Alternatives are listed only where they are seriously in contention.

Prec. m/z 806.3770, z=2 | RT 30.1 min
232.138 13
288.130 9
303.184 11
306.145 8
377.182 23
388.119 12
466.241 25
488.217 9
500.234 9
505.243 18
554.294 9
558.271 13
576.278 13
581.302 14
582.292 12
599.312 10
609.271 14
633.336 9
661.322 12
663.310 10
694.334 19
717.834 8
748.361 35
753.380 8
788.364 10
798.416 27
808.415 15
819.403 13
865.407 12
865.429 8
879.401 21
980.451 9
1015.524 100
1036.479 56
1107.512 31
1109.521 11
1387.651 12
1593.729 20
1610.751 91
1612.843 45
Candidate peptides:
  FTGAQASADMTENLR 0.90
Modified residues: none
Elemental formula: C66H106N20O25S
Theoretical neutral mass: 1610.7359 Da
Mass error: +2.2 ppm
Cleavages seen: 5 of 14
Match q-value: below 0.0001
Protein: histidine kinase (CCNA_03003, A0A0H3CB64)
Species: Caulobacter vibrioides
Marked peaks:
1036.479	y9
1107.512	y10
306.145	b3
377.182	b4
505.243	b5
576.278	b6
663.310	b7
488.217	b5-NH3
558.271	b6-H2O

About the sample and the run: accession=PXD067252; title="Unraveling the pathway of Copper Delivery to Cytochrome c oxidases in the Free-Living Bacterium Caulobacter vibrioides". Species: Caulobacter vibrioides NA1000. The sample: strain: NA1000; material: whole cells. The digesting enzyme was trypsin. The data come from timsTOF Pro.